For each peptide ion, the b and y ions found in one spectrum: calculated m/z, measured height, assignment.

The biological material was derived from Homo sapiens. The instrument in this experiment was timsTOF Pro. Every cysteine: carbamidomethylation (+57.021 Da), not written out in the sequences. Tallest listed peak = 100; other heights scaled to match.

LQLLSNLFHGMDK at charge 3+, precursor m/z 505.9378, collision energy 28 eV
{242.150, 21} b(2)
{262.140, 54} y(2)
{355.234, 63} b(3)
{393.180, 24} y(3)
{424.210, 54} y(7)++
{450.202, 79} y(4)
{481.232, 40} y(8)++
{524.748, 100} y(9)++
{581.290, 38} y(10)++
{587.261, 66} y(5)
{637.832, 30} y(11)++
{685.350, 33} b(12)++
{701.861, 28} y(12)++
{734.329, 43} y(6)
{847.413, 24} y(7)
{961.456, 15} y(8)
{1048.488, 45} y(9)
{1161.572, 40} y(10)

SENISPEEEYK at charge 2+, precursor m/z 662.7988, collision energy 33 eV
{331.125, 88} b(3)
{444.209, 52} b(4)
{531.241, 85} b(5)
{568.261, 34} y(4)
{697.304, 35} y(5)
{794.357, 100} y(6)
{881.389, 44} y(7)
{1108.516, 58} y(9)

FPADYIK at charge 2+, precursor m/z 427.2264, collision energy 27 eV
{260.197, 20} y(2)
{316.166, 41} b(3)
{423.260, 21} y(3)
{431.193, 47} b(4)
{594.256, 15} b(5)
{706.377, 100} y(6)
{707.340, 20} b(6)

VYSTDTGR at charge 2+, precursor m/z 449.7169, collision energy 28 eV
{333.188, 39} y(3)
{350.171, 47} b(3)
{448.215, 31} y(4)
{549.263, 44} y(5)
{636.295, 100} y(6)
{799.358, 39} y(7)

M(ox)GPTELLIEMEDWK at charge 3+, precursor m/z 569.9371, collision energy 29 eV
{302.117, 64} b(3)
{333.192, 100} y(2)
{448.219, 79} y(3)
{532.207, 68} b(5)
{577.262, 81} y(4)
{645.291, 85} b(6)
{708.302, 44} y(5)
{758.375, 54} b(7)
{837.345, 94} y(6)
{871.459, 59} b(8)
{950.429, 52} y(7)

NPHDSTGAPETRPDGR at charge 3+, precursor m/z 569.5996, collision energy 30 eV
{232.140, 100} y(2)
{349.162, 35} b(3)
{351.188, 78} y(6)++
{390.667, 52} b(8)++
{444.220, 36} y(4)
{503.715, 27} b(10)++
{528.265, 73} y(10)++
{578.789, 58} y(11)++
{622.305, 61} y(12)++
{679.818, 90} y(13)++
{680.816, 56} b(13)++
{748.348, 36} y(14)++
{1055.523, 39} y(10)

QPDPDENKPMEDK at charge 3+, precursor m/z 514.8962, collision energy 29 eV
{226.119, 45} b(2)
{262.140, 33} y(2)
{391.182, 19} y(3)
{495.732, 13} y(8)++
{522.223, 12} y(4)
{553.245, 43} y(9)++
{601.772, 31} y(10)++
{619.276, 100} y(5)
{682.268, 27} b(6)
{698.788, 39} b(12)++
{707.811, 31} y(12)++
{747.371, 35} y(6)
{861.413, 31} y(7)
{990.456, 17} y(8)
{1105.483, 20} y(9)
{1202.536, 16} y(10)

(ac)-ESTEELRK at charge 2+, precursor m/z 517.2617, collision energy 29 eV
{303.214, 68} y(2)
{416.298, 63} y(3)
{545.341, 59} y(4)
{618.225, 71} b(5)
{674.383, 32} y(5)
{731.309, 43} b(6)
{775.431, 100} y(6)

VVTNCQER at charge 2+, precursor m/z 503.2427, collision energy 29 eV
{300.192, 40} b(3)
{592.251, 36} y(4)
{706.294, 33} y(5)
{807.341, 100} y(6)
{831.367, 43} b(7)
{906.410, 48} y(7)

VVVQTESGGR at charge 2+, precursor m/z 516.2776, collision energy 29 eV
{298.213, 4} b(3)
{376.194, 33} y(4)
{505.237, 52} y(5)
{606.284, 64} y(6)
{734.343, 100} y(7)
{833.411, 89} y(8)
{932.480, 25} y(9)

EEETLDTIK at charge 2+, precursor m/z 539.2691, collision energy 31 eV
{259.092, 75} b(2)
{260.197, 44} y(2)
{361.245, 100} y(3)
{476.271, 32} y(4)
{489.183, 55} b(4)
{589.356, 83} y(5)
{690.403, 19} y(6)
{819.446, 46} y(7)

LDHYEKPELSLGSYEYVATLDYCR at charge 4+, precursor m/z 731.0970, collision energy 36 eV
{366.177, 61} b(3)
{498.213, 44} y(3)
{506.740, 57} b(8)++
{613.240, 56} y(4)
{658.283, 40} b(5)
{663.340, 100} b(11)++
{726.324, 28} y(5)
{786.378, 27} b(6)
{827.372, 12} y(6)
{881.420, 50} b(15)++
{898.409, 39} y(7)

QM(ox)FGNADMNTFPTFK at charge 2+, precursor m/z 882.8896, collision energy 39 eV
{276.101, 52} b(2)
{294.181, 44} y(2)
{395.229, 97} y(3)
{480.191, 33} b(4)
{492.282, 54} y(4)
{594.234, 48} b(5)
{639.350, 69} y(5)
{740.398, 46} y(6)
{780.298, 21} b(7)
{854.441, 61} y(7)
{911.339, 61} b(8)
{985.481, 39} y(8)
{1100.508, 27} y(9)
{1171.545, 100} y(10)
{1273.498, 50} b(11)
{1342.610, 32} y(12)